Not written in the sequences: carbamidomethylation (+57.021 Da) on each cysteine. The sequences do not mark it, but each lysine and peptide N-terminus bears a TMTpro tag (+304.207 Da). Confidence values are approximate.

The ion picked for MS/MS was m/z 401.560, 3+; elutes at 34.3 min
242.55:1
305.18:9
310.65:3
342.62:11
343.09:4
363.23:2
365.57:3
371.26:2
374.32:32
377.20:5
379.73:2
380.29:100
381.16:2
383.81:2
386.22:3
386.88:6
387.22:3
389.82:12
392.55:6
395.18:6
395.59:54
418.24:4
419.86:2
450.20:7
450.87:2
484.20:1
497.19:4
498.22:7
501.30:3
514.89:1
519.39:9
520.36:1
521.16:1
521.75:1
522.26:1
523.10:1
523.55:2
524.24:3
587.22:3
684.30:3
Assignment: LTPHM(ox)QR, 99%
Mods: oxidation on M5; Formula: C45[13C]7H88N14[15N]2O14S; Monoisotopic mass: 1201.6562 Da; Matched intensity: 31%; Protein's organism: Streptomyces formicae; Measured neutral mass: 1201.658 Da; Stretches of unproven order: M5-R7
Labelled peaks:
450.20: y(3)
587.22: y(4)
684.30: y(5)
342.62: y(5)++
418.24: b(1)
519.39: b(2)
377.20: b(4)++
501.30: b(2)-H2O
395.59: precursor-H2O+++
520.36: b(2) M+1

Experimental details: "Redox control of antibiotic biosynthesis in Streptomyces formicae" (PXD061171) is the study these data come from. Sample origin: Streptomyces formicae. Sample details: material: whole-cell biomass; medium: SFM agar; time: 5 days growth. The protein sample was treated with trypsin for digestion. The mass spectrometer used was Orbitrap Eclipse, with CID as the fragmentation method. Fragments were measured at unit resolution, so match them within 0.5 m/z.